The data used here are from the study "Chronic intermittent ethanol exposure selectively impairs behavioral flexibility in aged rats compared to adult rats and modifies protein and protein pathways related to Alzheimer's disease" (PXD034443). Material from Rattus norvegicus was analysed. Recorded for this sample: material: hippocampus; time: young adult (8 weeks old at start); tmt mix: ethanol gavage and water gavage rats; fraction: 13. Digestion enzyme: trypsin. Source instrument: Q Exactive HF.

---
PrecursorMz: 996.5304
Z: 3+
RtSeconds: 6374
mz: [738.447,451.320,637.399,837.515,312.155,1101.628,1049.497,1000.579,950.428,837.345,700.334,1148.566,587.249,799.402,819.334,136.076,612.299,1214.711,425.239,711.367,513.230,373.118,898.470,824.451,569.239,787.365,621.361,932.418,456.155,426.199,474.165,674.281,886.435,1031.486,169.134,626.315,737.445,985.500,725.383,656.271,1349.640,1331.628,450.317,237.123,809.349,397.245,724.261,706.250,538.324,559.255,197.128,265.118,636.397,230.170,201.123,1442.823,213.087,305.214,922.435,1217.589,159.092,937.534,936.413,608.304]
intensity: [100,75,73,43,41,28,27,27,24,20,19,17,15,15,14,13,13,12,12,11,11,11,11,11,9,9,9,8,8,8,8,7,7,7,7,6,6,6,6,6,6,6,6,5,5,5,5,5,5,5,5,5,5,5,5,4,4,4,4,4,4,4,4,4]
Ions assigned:
- 738.447: y3
- 451.320: y1
- 637.399: y2
- 837.515: y4
- 312.155: int PVD
- 1101.628: y6
- 1049.497: b9
- 1000.579: y5
- 950.428: b8
- 837.345: b7
- 700.334: int PDC(cam)TII
- 1148.566: b10
- 587.249: int PDC(cam)TI
- 819.334: b7-H2O
- 136.076: imm. Y
- 1214.711: y7
- 425.239: int PVDI
- 373.118: int PDC(cam)
- 932.418: b8-H2O
- 426.199: int NPVD
- 474.165: int PDC(cam)T
- 1031.486: b9-H2O
- 169.134: int PV-CO
- 1349.640: b12
- 1331.628: b12-H2O
- 237.123: int TY-CO
- 809.349: a7
- 724.261: b6
- 706.250: b6-H2O
- 538.324: int PVDIL
- 197.128: int PV
- 265.118: int TY
- 201.123: int VT
- 1442.823: y9
- 213.087: int PD
- 305.214: whole tag
- 922.435: a8
- 1217.589: b11-H2O
- 159.092: imm. W
Match: YSPDC(cam)TIIVVSNPVDILTYVTWK(tmtpro)
Confidence: 99%
Modifications: carbamidomethylation on C5 and a TMTpro tag on K23
Molecular formula: C132[13C]7H216N28[15N]2O40S
Precursor mass error: +0.2 ppm
Cleavages seen: 14 of 22
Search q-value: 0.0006
Species: Rattus norvegicus
Residues the ladder does not order: Y1-T6, S11-N12, P13-V14, D15-I16